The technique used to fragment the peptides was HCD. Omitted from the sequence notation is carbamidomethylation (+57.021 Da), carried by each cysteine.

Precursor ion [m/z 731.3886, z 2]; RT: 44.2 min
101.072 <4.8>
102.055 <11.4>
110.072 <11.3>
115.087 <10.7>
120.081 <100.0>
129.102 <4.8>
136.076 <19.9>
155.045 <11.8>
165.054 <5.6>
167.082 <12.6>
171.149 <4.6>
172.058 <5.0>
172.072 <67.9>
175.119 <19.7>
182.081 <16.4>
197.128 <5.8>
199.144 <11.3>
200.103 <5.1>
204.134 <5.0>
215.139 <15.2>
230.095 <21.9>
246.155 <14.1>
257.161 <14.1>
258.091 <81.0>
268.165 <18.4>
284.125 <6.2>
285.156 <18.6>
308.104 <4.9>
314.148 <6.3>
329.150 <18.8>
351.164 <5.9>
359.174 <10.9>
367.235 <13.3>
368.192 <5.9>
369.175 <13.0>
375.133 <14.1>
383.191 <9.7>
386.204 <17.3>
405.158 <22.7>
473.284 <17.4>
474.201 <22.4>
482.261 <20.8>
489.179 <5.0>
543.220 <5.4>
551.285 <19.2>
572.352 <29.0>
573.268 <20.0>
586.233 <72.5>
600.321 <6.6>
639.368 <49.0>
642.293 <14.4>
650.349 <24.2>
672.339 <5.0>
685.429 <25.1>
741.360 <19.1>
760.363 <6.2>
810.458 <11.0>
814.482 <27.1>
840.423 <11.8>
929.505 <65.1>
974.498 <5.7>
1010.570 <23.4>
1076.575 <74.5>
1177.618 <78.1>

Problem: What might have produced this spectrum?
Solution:
- GNITFDEIVNIAR (confident, 99%)

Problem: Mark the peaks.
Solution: [(175.119, "y1"), (246.155, "y2"), (473.284, "y4"), (572.352, "y5"), (685.429, "y6"), (814.482, "y7"), (929.505, "y8"), (1076.575, "y9"), (1177.618, "y10"), (172.072, "b2"), (285.156, "b3"), (386.204, "b4"), (155.045, "b2-NH3"), (368.192, "b4-H2O"), (369.175, "b4-NH3"), (257.161, "a3"), (197.128, "internal IT-H2O"), (215.139, "internal IT"), (102.055, "immonium E"), (120.081, "immonium F")]